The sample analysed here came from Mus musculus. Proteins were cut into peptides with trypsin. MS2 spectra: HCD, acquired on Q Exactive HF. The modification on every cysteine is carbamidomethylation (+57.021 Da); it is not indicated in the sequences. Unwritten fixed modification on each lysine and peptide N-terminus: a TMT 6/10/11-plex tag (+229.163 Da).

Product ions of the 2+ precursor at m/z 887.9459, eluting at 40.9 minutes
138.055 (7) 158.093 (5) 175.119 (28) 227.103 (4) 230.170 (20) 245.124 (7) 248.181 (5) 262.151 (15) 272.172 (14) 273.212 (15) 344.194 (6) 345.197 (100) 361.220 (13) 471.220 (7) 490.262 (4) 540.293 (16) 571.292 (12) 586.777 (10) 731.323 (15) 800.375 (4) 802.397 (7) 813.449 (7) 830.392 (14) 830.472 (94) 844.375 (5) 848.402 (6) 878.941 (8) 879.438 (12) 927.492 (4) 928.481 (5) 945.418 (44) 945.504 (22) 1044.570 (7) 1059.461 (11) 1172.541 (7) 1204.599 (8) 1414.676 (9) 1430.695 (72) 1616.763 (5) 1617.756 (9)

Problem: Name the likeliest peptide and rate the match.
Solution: DPECVN[+0.9840]NLLEVSR (99%)

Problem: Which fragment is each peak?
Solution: 175.119 y(1); 262.151 y(2); 361.220 y(3); 490.262 y(4); 830.472 y(7); 945.504 y(8); 1044.570 y(9); 1204.599 y(10); 1430.695 y(12); 345.197 b(1); 571.292 b(3); 731.323 b(4); 830.392 b(5); 945.418 b(6); 1059.461 b(7); 1172.541 b(8); 1414.676 b(10); 158.093 y(1)-NH3; 245.124 y(2)-NH3; 344.194 y(3)-NH3; 813.449 y(7)-NH3; 927.492 y(8)-H2O; 928.481 y(8)-NH3; 802.397 a(5); 878.941 precursor-H2O++; 879.438 precursor-NH3++; 227.103 int PE; 230.170 whole tag

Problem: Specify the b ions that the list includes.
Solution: b1, b3, b4, b5, b6, b7, b8 and b10.